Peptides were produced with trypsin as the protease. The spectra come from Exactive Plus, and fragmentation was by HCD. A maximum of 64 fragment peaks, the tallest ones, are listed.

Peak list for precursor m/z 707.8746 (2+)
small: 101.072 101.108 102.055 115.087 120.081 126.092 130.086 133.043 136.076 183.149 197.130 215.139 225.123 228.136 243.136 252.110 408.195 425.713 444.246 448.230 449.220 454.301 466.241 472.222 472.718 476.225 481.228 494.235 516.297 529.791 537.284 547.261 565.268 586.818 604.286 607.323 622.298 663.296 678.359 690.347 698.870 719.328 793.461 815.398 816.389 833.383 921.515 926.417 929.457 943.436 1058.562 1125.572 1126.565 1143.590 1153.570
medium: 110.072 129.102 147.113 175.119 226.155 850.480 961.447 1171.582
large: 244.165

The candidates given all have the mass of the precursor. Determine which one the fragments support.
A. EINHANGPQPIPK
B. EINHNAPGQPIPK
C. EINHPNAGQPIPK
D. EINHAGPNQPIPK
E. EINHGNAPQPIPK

Which one? D, EINHAGPNQPIPK.

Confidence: high, 99%
Marked peaks: y1 (147.113); y2 (244.165); y4 (454.301); y7 (793.461); y8 (850.480); y9 (921.515); y10 (1058.562); y10²⁺ (529.791); y11²⁺ (586.818); b2 (243.136); b4 (494.235); b5 (565.268); b6 (622.298); b8 (833.383); b9 (961.447); b9²⁺ (481.228); b11 (1171.582); y1-H2O (129.102); y1-NH3 (130.086); y2-H2O (226.155); b2-H2O (225.123); b4-H2O (476.225); b5-H2O (547.261); b6-H2O (604.286); b8-H2O²⁺ (408.195); b9-H2O (943.436); b9-H2O²⁺ (472.222); b9-NH3²⁺ (472.718); b11-H2O (1153.570); a1 (102.055); a2 (215.139); a4 (466.241); a11 (1143.590); precursor-H2O²⁺ (698.870); int(IN) (228.136); int(NH) (252.110); imm Q (101.072); imm K (101.108); imm H (110.072)